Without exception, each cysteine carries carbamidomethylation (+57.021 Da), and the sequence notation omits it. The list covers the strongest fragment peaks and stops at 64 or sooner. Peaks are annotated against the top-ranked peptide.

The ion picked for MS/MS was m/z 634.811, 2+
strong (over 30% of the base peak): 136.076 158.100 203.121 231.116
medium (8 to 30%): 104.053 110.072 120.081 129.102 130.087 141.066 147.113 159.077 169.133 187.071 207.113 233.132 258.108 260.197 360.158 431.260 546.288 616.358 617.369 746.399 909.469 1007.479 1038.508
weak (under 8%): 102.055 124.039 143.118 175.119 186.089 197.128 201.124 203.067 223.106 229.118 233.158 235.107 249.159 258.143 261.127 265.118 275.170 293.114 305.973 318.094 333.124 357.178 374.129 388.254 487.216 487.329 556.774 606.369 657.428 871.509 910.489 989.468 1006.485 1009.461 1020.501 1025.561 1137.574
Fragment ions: 147.113 (y1+ +K), 260.197 (y2+ +I), 431.260 (y4+ +GN), 546.288 (y5+ +D), 746.399 (y7+ +LS), 909.469 (y8+ +Y), 1038.508 (y9+ +E), 1137.574 (y10+ +V), 231.116 (b2+ +MV), 360.158 (b3+ +E), 129.102 (y1-H2O+), 130.087 (y1-NH3+), 1020.501 (y9-H2O+), 203.121 (a2+), 201.124 (LS internal), 203.067 (SD internal), 229.118 (VE internal), 265.118 (EY-CO internal), 293.114 (EY internal), 374.129 (SDGN internal), 102.055 (imm(E)), 104.053 (imm(M)), 136.076 (imm(Y))
Call: MVEYLSDGNIK
Confidence: 0.99
Could also be: none close
Calculated monoisotopic mass: 1267.6118 Da; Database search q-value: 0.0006; From protein: Aminotransferase (CD630_10700, Q18AR9); Order not shown by the fragments: L5-S6, G8-N9

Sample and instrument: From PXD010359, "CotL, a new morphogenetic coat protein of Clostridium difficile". Species sampled: Clostridioides difficile 630. Experimental condition: strain: 630; material: spores; extract: total spore proteins, urea 8 M. Proteolysis was carried out with trypsin. Setup: Q Exactive HF, HCD.